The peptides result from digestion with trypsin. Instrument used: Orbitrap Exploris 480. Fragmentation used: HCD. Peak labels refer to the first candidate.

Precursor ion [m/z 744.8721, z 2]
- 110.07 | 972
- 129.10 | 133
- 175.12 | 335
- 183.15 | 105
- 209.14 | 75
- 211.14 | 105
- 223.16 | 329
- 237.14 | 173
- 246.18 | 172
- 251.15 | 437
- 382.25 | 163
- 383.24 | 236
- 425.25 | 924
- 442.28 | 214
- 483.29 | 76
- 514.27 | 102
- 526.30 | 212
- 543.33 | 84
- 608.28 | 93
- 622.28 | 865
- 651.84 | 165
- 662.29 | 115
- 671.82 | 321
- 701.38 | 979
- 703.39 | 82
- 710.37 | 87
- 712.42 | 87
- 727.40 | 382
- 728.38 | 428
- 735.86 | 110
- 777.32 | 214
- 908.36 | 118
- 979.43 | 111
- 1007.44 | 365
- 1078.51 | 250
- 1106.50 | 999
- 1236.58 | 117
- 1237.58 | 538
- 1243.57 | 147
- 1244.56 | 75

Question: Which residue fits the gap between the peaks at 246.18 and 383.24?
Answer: That is a gap of 137.06, so it matches histidine (H) (residue mass 137.06).

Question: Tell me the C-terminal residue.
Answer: Lysine, i.e. K.

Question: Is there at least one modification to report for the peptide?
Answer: None to report.

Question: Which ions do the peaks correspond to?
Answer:
y2 +VK 246.18
y3 +H 383.24
y6 +MVV 712.42
y11^2 651.84
b6 662.29
b7 +D 777.32
b8 +M 908.36
b9 +V 1007.44
b10 +V 1106.50
b11 +H 1243.57
b11^2 622.28
b12^2 +V 671.82
y1-H2O 129.10
a9 979.43
a10 1078.51
precursor-H2O^2 735.86
VH-CO internal 209.14
VH internal 237.14
immonium H 110.07

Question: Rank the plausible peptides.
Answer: ADRFGDDMVVHVK
Probability correct: 99%